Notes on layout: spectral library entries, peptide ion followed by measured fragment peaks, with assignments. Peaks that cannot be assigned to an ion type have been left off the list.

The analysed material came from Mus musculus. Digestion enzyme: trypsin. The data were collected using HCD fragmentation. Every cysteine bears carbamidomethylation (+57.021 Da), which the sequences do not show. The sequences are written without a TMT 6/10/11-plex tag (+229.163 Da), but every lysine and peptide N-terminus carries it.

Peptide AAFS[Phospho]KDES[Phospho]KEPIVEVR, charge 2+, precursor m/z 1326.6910
158.093 105 y(1)-NH3
175.119 539 y(1)
230.171 999 tag ion
273.214 183 a(1)
274.188 704 y(2)
301.208 244 b(1)
344.251 104 a(2)
372.245 307 b(2)
403.232 110 y(3)
502.301 134 y(4)
519.314 190 b(3)
588.338 110 b(4)-H3PO4
712.438 727 y(6)
841.483 103 y(7)
1060.624 272 b(6)-H3PO4
1396.808 229 y(10)-H3PO4
1397.807 341 y(10)-H3PO4 isotope
Estimated probability: 0.99

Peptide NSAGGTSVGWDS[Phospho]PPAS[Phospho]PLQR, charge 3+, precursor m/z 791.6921
159.092 999 immonium W
169.098 42 int PA
175.120 387 y(1)
216.114 171 int GW-CO
230.171 286 tag ion
244.109 154 int GW
286.152 45 y(2)-NH3
303.179 151 y(2)
344.214 196 b(1)
424.244 117 y(8)-H3PO4++
424.708 74 y(7)++
431.247 161 b(2)
473.233 186 y(8)++
474.289 44 a(3)
496.287 46 y(4)-NH3
502.284 301 b(3)
513.317 701 y(4)
559.306 229 b(4)
582.337 168 y(5)-H3PO4
616.327 292 b(5)
653.377 214 y(6)-H3PO4
689.379 170 a(6)
699.364 92 b(6)-H2O
717.375 369 b(6)
750.427 590 y(7)-H3PO4
776.412 135 a(7)
786.397 342 b(7)-H2O
804.407 575 b(7)
847.479 235 y(8)-H3PO4
848.403 76 y(7)
875.480 94 a(8)
885.466 105 b(8)-H2O
903.474 123 b(8)
960.498 308 b(9)
Estimated probability: 0.99